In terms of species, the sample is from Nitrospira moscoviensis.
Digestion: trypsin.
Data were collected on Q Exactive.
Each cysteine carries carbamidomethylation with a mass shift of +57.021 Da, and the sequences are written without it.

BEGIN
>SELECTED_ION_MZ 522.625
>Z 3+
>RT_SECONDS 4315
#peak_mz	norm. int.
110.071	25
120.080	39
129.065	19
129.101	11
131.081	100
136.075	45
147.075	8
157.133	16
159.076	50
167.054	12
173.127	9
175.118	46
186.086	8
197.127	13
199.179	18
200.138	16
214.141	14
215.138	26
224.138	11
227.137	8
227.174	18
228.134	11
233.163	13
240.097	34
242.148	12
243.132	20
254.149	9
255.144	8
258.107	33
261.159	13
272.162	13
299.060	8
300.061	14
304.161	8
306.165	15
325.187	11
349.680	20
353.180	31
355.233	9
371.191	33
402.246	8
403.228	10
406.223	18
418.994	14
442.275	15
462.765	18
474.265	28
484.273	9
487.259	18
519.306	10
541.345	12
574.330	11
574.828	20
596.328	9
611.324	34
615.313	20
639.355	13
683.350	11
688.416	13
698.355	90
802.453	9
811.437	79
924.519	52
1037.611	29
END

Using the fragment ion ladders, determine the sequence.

Precursor m/z 522.625 at 3+ works out to 1564.853 Da neutral mass.

y series, read from the C-terminus, beginning at water plus a proton (19.018):
y1 175.118: +156.100 = R
y2 304.161: +129.043 = E
y3 403.228: +99.067 = V
y4 474.265: +71.037 = A
y5 611.324: +137.059 = H
y6 698.355: +87.031 = S
y7 811.437: +113.082 = L/I
y8 924.519: +113.082 = L/I
y9 1037.611: +113.092 = L/I
Final y -> MH+: 528.25 = an unassigned stretch

The b ladder begins at 1.007 (a proton) and is read from the N-terminus:
b2 159.076: +158.069 = a gap that fits A + S, or G + T (order open)
b3 272.162: +113.086 = L/I

Across the two ladders, b 272.162 to the complement of y 1037.611: 257.09 = a gap that fits C(+57.02) + P, or E + Q (order open)

Partial sequence: <158.069>L<257.09>LLLSHAVER. Read L as L or I.

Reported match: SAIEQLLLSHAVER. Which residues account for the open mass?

158.069 = SA (calculated 158.069)
257.09 = EQ (calculated 257.101)
Whole peptide: calculated 1564.857 Da, measured 1564.853.

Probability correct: 99%
Marked peaks:
- 110.071: imm. H
- 131.081: a2
- 159.076: b2
- 175.118: y1
- 199.179: internal LL-28
- 215.138: internal IE-28
- 227.174: internal LL
- 240.097: internal EQ-18
- 242.148: internal QL
- 243.132: internal IE
- 254.149: b3-18
- 258.107: internal EQ
- 272.162: b3
- 304.161: y2
- 306.165: y5^2
- 349.680: y6^2
- 353.180: internal IEQ-18
- 355.233: internal QLL
- 371.191: internal IEQ
- 403.228: y3
- 406.223: y7^2
- 462.765: y8^2
- 474.265: y4
- 484.273: internal IEQL
- 519.306: y9^2
- 574.330: y10-18^2
- 574.828: y10-17^2
- 611.324: y5
- 698.355: y6
- 811.437: y7
- 924.519: y8
- 1037.611: y9